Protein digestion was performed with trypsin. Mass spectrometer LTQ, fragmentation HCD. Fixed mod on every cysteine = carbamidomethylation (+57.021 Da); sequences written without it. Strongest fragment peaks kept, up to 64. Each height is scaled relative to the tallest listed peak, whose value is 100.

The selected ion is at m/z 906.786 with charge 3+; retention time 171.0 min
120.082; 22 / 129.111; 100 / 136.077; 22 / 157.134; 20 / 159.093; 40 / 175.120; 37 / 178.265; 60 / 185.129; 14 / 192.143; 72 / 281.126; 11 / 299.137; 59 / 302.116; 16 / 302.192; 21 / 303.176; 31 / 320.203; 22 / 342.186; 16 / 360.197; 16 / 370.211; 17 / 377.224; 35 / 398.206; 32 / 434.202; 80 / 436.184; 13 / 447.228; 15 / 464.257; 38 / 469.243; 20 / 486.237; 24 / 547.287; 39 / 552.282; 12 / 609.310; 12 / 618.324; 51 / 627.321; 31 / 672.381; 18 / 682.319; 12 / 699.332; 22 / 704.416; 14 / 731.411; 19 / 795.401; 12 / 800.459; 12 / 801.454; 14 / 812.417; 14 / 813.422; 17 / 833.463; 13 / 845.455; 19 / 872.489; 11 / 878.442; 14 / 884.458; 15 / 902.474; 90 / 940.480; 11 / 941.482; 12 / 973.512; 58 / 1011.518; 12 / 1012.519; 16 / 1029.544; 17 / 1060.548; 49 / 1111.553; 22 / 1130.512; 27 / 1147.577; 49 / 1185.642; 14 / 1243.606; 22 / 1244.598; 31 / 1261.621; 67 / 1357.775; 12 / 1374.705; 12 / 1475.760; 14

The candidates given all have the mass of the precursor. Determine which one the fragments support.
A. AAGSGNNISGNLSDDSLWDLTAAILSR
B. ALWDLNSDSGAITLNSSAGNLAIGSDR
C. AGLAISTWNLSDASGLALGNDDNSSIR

Answer B: ALWDLNSDSGAITLNSSAGNLAIGSDR. Tally of matched b and y ions: 1 for A, 17 for B and 1 for C.

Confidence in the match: 99%
Annotation: 902.474 y(9); 434.202 y(4); 1261.621 y(13); 973.512 y(10); 618.324 y(6); 1147.577 y(12); 1060.548 y(11); 159.093 W immonium; 547.287 y(5); 175.120 y(1); 1244.598 y(13)-NH3; 1130.512 b(11); 486.237 b(4); 1243.606 b(12); 157.134 a(2); 845.455 y(8); 731.411 y(7); 302.116 internal WD; 884.458 y(9)-H2O; 185.129 b(2); 1475.760 y(15); 1374.705 y(14)